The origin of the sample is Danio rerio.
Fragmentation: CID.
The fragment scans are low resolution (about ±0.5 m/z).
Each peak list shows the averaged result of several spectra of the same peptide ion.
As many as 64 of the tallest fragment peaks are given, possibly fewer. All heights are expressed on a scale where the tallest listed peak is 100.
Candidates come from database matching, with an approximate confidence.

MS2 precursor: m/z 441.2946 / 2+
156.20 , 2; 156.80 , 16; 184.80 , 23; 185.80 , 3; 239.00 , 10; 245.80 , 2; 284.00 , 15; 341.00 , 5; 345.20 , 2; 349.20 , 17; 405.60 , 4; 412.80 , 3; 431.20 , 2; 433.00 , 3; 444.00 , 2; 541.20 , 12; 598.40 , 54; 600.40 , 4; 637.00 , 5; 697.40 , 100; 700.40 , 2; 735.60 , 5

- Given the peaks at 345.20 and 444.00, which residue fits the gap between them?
  Observed 98.80, residue mass 99.07, matched to valine (V).

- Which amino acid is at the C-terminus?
  It is lysine (K).

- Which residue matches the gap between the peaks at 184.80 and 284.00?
  The match is valine (V): gap 99.20, residue mass 99.07.

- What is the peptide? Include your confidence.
  ALVGPVVVK
Estimated probability: 99%

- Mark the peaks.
  156.80 [a2], 184.80 [b2], 284.00 [b3], 341.00 [b4], 345.20 [y3], 349.20 [y7++], 405.60 [y8++], 444.00 [y4], 541.20 [y5], 598.40 [y6], 697.40 [y7]

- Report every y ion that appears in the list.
  y3, y4, y5, y6, y7 and y8.

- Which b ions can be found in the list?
  b2, b3 and b4.